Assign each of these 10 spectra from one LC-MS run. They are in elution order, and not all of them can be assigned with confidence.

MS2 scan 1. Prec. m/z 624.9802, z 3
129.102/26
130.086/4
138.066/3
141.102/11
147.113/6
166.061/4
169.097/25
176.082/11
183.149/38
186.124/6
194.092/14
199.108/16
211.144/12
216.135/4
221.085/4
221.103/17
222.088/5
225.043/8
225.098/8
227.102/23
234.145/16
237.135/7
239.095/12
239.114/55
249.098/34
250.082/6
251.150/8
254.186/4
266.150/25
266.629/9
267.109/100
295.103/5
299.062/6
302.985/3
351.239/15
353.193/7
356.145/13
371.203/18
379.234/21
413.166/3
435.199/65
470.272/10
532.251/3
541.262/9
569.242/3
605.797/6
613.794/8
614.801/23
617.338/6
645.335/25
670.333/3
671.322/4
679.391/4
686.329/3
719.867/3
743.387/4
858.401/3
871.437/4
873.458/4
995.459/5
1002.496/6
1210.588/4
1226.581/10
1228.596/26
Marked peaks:
147.113 → y1 +K
234.145 → y2 +S
371.203 → y3 +H
470.272 → y4 +V
873.458 → y7 +GKW(diox)
1002.496 → y8 +E
1228.596 → y10 +PE
614.801 → y10++
719.867 → y12++ +PI
267.109 → b2 +HE
435.199 → b4 +PA
532.251 → b5 +P
266.629 → b5++
645.335 → b6 +I
871.437 → b8 +PE
129.102 → y1-H2O
130.086 → y1-NH3
216.135 → y2-H2O
353.193 → y3-H2O
670.333 → y5-H2O
1210.588 → y10-H2O
605.797 → y10-H2O++
249.098 → b2-H2O
239.114 → a2
617.338 → a6
141.102 → PA-CO internal
169.097 → PA internal
183.149 → PI-CO internal
186.124 → GK internal
199.108 → EP-CO internal
211.144 → PI internal
225.098 → HS internal
227.102 → EP internal
237.135 → VH internal
266.150 → PAP internal
356.145 → PEE internal
379.234 → PAPI internal
413.166 → PEEG internal
541.262 → PEEGK internal
Best candidate: HEPAPIPEEGKW(diox)VHSK
Confidence: fairly high, 90%

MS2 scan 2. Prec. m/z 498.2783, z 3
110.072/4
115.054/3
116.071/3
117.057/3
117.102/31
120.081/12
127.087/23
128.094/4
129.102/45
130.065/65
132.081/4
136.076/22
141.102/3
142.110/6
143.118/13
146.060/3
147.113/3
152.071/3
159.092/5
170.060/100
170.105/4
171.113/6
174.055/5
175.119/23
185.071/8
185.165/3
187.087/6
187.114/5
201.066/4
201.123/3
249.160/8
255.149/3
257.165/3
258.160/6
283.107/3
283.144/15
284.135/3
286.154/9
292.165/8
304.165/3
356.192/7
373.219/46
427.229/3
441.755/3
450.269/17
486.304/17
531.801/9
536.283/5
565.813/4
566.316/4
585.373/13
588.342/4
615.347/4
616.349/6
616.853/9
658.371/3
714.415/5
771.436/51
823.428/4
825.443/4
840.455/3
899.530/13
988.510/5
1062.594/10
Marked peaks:
175.119 → y1 +R
373.219 → y3 +PT
187.114 → y3++
486.304 → y4 +L
585.373 → y5 +V
714.415 → y6 +E
771.436 → y7 +G
899.530 → y8 +K
450.269 → y8++
1062.594 → y9 +Y
531.801 → y9++
588.342 → y10++ +I
258.160 → y2-H2O
356.192 → y3-NH3
441.755 → y8-NH3++
136.076 → Imm-Y
159.092 → Imm-W
Best candidate: VW(diox)IYKGEVLPTR
Confidence: fairly high, 85%
Alternatives: other - very low, 15%

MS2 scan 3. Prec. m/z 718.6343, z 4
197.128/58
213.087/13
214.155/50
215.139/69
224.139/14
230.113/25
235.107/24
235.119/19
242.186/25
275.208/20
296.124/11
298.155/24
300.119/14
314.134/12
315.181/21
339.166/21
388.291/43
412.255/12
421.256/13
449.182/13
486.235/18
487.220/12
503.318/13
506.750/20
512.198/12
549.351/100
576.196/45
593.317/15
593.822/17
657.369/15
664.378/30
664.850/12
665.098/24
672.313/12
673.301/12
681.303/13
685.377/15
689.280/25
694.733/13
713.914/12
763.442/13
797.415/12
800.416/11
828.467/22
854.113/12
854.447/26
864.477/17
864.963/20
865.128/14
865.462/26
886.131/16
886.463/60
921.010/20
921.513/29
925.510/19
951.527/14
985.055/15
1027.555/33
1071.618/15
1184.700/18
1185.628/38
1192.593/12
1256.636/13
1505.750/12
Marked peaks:
275.208 → y2 +KK
388.291 → y3 +L
503.318 → y4 +D
1071.618 → y9
1184.700 → y10 +I
713.914 → y12++ +EI
921.010 → y16++
985.055 → y17++ +K
694.733 → y18+++ +I
854.113 → y22+++
886.463 → y23+++ +P
665.098 → y23++++
215.139 → b2 +TL
197.128 → b2-H2O
296.124 → PSE-H2O internal
314.134 → PSE internal
576.196 → PSEM(ox)D internal
689.280 → PSEM(ox)DI internal
854.447 → y22+++ M+1
921.513 → y16++ M+1
Best candidate: TLPSEM(ox)DIKLEGDEIIVTRPN(deam)DLKK
Confidence: fairly high, 95%

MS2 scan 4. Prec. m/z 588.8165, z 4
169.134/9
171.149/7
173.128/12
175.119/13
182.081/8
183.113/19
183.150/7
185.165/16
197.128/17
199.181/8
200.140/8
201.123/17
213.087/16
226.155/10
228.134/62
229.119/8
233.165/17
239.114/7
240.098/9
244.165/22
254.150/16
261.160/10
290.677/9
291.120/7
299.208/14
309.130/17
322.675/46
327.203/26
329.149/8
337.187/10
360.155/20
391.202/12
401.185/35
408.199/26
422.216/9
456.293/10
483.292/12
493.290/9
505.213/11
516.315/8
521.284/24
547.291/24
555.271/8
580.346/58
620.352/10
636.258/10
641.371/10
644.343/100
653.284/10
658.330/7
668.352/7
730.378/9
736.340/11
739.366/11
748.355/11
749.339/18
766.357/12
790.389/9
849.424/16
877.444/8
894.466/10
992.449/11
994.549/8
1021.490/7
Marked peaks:
244.165 → y2 +PK
391.202 → y3 +M(ox)
547.291 → y5 +GV
644.343 → y6 +P
322.675 → y6++
653.284 → b5
894.466 → b7 +IK
226.155 → y2-H2O
327.203 → y3-CH4SO
483.292 → y5-CH4SO
580.346 → y6-CH4SO
290.677 → y6-CH4SO++
239.114 → b2-H2O
240.098 → b2-NH3
505.213 → b4-NH3
636.258 → b5-NH3
748.355 → b6-H2O
749.339 → b6-NH3
877.444 → b7-NH3
739.366 → b12-H2O++
254.150 → PGV internal
360.155 → PDF internal
401.185 → PGVM(ox) internal
Best candidate: QQQHMIKPDFIEVLPGVM(ox)PK with an M+1 precursor
Confidence: fairly high, 90%

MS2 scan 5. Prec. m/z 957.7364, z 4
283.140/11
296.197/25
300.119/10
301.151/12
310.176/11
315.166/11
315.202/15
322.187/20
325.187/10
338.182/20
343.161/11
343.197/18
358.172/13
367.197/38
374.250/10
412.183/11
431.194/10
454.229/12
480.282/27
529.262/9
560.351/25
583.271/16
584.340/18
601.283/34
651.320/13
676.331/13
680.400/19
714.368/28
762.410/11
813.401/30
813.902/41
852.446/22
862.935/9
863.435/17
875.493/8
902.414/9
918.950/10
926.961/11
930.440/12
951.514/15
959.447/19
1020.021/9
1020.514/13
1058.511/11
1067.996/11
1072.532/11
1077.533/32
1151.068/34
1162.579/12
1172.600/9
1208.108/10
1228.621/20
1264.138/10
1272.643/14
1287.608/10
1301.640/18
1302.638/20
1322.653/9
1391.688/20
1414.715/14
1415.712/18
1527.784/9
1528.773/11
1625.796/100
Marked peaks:
310.176 → y2 +YK
367.197 → y3 +G
480.282 → y4 +L
680.400 → y6 +SI
852.446 → y8 +GD
951.514 → y9 +V
1228.621 → y11 +NY
1391.688 → y12 +Y
1625.796 → y14 +PH
813.401 → y14++
862.935 → y15++ +V
926.961 → y16++ +Q
1020.021 → y18++ +SV
1077.533 → y19++ +N(deam)
1151.068 → y20++ +F
1264.138 → y22++ +II
1162.579 → y31+++
343.197 → b4
1301.640 → b13
651.320 → b13++
1414.715 → b14 +I
325.187 → b4-H2O
315.202 → a4
315.166 → SVQ internal
343.161 → NDI internal
358.172 → KND internal
813.902 → y14++ M+1
863.435 → y15++ M+1
1020.514 → y18++ M+1
1302.638 → b13 M+1
1415.712 → b14 M+1
Best candidate: GSVVGNSTELKNDIIFN(deam)SVQVPHYNYVGDSILGYK
Confidence: fairly high, 90%

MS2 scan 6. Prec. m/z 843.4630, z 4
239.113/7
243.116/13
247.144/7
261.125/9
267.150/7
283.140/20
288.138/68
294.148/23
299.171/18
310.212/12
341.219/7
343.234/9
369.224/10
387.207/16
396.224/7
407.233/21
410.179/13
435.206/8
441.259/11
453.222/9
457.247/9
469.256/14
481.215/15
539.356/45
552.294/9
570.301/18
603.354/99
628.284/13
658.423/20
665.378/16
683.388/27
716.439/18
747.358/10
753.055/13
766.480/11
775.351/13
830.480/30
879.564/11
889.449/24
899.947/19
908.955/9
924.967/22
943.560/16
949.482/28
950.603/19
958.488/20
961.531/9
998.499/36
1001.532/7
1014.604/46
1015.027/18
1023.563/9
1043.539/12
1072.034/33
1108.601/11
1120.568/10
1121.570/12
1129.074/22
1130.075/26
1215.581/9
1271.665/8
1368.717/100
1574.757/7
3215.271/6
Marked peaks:
294.148 → y2 +M(ox)K
407.233 → y3 +L
603.354 → y5 +PV
716.439 → y6 +I
830.480 → y7 +N
943.560 → y8 +L
1014.604 → y9 +A
469.256 → b4
570.301 → b5 +T
683.388 → b6 +L
1023.563 → b10
908.955 → b17++
958.488 → b18++ +V
1015.027 → b19++ +I
1043.539 → b20++ +G
1129.074 → b22++ +NG
753.055 → b22+++
343.234 → y3-CH4SO
539.356 → y5-CH4SO
766.480 → y7-CH4SO
879.564 → y8-CH4SO
950.603 → y9-CH4SO
552.294 → b5-H2O
665.378 → b6-H2O
899.947 → b17-H2O++
949.482 → b18-H2O++
1120.568 → b22-NH3++
441.259 → a4
239.113 → HT internal
247.144 → VF internal
261.125 → LM(ox) internal
299.171 → ALN internal
310.212 → IPV internal
341.219 → LNI internal
457.247 → PVLM(ox) internal
Best candidate: FALHTLPSGVFYGHTTSVIGNGVALNIPVLM(ox)K with an M+1 precursor
Confidence: high, 98%

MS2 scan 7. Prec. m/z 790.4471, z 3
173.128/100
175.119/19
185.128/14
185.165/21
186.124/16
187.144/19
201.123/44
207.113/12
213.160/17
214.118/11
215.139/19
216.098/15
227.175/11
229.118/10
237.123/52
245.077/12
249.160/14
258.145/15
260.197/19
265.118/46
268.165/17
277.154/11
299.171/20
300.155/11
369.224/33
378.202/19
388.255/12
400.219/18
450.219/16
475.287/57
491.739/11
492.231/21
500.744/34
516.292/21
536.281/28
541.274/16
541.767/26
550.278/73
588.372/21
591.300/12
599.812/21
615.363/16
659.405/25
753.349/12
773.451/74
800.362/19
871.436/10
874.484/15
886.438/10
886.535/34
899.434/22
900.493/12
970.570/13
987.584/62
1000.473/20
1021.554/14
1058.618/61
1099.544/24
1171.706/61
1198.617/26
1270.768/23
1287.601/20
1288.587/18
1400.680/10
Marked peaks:
260.197 → y2 +LK
388.255 → y3 +Q
475.287 → y4 +S
588.372 → y5 +L
659.405 → y6 +A
773.451 → y7 +N
886.535 → y8 +I
987.584 → y9 +T
1058.618 → y10 +A
1171.706 → y11 +L
1270.768 → y12 +V
201.123 → b2 +SL
258.145 → b3 +G
886.438 → b8
1000.473 → b9 +N
500.744 → b9++
1099.544 → b10 +V
550.278 → b10++
1198.617 → b11 +V
599.812 → b11++
491.739 → b9-H2O++
492.231 → b9-NH3++
541.274 → b10-H2O++
541.767 → b10-NH3++
591.300 → b11-NH3++
173.128 → a2
185.128 → LA internal
185.165 → VL-CO internal
186.124 → NV-CO internal
187.144 → TI-CO internal
213.160 → VL internal
214.118 → NV internal
215.139 → TI internal
216.098 → SQ internal
299.171 → INA internal
400.219 → ATIN internal
Best candidate: SLGSNNK(cam)QNVVLATINALSQLK
Confidence: medium, 65%
Alternatives: other - very low, 35%

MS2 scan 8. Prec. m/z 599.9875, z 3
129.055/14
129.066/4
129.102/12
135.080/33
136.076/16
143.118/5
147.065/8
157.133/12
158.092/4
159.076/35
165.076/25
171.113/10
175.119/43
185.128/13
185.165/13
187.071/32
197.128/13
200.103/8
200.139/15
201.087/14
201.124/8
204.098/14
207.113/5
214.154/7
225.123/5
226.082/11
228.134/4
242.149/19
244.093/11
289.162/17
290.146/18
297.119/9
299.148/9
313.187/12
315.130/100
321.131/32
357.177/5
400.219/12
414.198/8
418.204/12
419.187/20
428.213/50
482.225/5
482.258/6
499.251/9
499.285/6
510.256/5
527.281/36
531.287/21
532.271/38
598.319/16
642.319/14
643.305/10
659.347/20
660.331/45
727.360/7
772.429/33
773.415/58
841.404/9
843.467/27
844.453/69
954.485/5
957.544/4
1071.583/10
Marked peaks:
175.119 → y1 +R
290.146 → y2 +N(deam)
419.187 → y3 +E
532.271 → y4 +L
660.331 → y5 +Q
773.415 → y6 +L
844.453 → y7 +A
957.544 → y8 +I
1071.583 → y9 +N
187.071 → b2 +DA
315.130 → b3 +Q
428.213 → b4 +L
527.281 → b5 +V
598.319 → b6 +A
727.360 → b7 +E
841.404 → b8 +N
954.485 → b9 +I
158.092 → y1-NH3
642.319 → y5-H2O
643.305 → y5-NH3
297.119 → b3-H2O
510.256 → b5-NH3
159.076 → a2
400.219 → a4
499.285 → a5
143.118 → VA-CO internal
157.133 → IA-CO internal
171.113 → VA internal
185.128 → IA internal
200.103 → AQ internal
200.139 → NI-CO internal
201.087 → AE internal
214.154 → QL-CO internal
226.082 → EN-H2O internal
228.134 → NI internal
242.149 → QL internal
244.093 → EN internal
313.187 → AQL internal
357.177 → ENI internal
414.198 → VAEN internal
Best candidate: DAQLVAENIALQLEN(deam)R
Confidence: fairly high, 95%

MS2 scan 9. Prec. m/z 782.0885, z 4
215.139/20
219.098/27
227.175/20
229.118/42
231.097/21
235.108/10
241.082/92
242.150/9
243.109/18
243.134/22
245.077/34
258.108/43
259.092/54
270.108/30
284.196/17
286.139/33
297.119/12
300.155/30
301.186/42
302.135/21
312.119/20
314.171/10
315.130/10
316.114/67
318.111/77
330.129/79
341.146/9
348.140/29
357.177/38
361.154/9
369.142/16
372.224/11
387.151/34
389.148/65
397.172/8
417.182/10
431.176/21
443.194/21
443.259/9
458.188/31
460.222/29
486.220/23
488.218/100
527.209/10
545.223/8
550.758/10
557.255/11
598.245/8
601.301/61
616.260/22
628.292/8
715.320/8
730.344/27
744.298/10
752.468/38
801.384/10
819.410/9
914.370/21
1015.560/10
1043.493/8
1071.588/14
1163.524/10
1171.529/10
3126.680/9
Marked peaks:
219.098 → y2 +EA
348.140 → y3 +E
318.111 → b3 +MAD
389.148 → b4 +A
488.218 → b5 +V
601.301 → b6 +I
730.344 → b7 +E
801.384 → b8 +A
330.129 → y3-H2O
744.298 → y7-H2O
361.154 → a4
460.222 → a5
258.108 → ADA internal
284.196 → AVI internal
286.139 → DAV internal
297.119 → EAN-H2O internal
300.155 → EAV internal
302.135 → TAE internal
314.171 → IEA internal
315.130 → EAN internal
316.114 → ADE internal
357.177 → ADAV internal
387.151 → AADE internal
431.176 → TAEE internal
Best candidate: MADAVIEANQGAEMTAEEAESAAADEAVEEA with an M+2 precursor
Confidence: fairly high, 90%

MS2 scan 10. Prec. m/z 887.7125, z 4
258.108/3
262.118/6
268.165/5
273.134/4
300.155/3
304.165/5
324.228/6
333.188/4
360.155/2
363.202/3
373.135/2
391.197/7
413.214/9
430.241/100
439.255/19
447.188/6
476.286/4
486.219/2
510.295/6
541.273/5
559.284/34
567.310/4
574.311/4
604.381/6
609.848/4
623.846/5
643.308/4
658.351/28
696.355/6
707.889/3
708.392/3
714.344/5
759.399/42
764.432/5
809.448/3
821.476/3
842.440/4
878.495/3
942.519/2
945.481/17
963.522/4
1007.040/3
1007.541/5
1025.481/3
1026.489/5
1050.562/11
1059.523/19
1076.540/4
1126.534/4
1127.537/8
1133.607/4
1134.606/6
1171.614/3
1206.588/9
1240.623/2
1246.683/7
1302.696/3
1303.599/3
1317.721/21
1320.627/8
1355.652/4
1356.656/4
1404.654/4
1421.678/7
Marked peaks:
333.188 → y3 +GTR
430.241 → y4 +P
559.284 → y5 +E
658.351 → y6 +V
759.399 → y7 +T
945.481 → y8 +W
1059.523 → y9 +N
1206.588 → y10 +F
1320.627 → y11 +N
1421.678 → y12 +T
476.286 → b4
604.381 → b5 +K
963.522 → b8 +PDF
1050.562 → b9 +S
574.311 → b10++ +P
1246.683 → b11 +V
623.846 → b11++
1317.721 → b12 +A
707.889 → b13++ +P
764.432 → b14++ +L
878.495 → b16++ +LD
942.519 → b18++ +AG
1007.040 → b19++ +E
413.214 → y4-NH3
541.273 → y5-H2O
1303.599 → y11-NH3
1404.654 → y12-NH3
1240.623 → y23-NH3++
258.108 → AGE internal
262.118 → NF internal
268.165 → PVA internal
300.155 → LDA internal
324.228 → PLL internal
360.155 → PDF internal
363.202 → KYA internal
373.135 → DAGE internal
439.255 → PLLD internal
447.188 → PDFS internal
510.295 → PLLDA internal
567.310 → PLLDAG internal
643.308 → PDFSPV internal
708.392 → b13++ M+1
1007.541 → b19++ M+1
Best candidate: IKYAKPDFSPVAPLLDAGELTNFNWTVEPGTR with an M+1 precursor
Confidence: high, 98%

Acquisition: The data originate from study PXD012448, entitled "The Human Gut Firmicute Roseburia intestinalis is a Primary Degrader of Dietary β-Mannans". Sample from Roseburia intestinalis L1-82. Sample details: strain: L1-82; genome: PRJNA30005; medium: YCFA with 0.5% acetylated galactoglucomannan; time: mid-exponential phase. Proteins were proteolysed with trypsin. Acquisition: HCD on Q Exactive.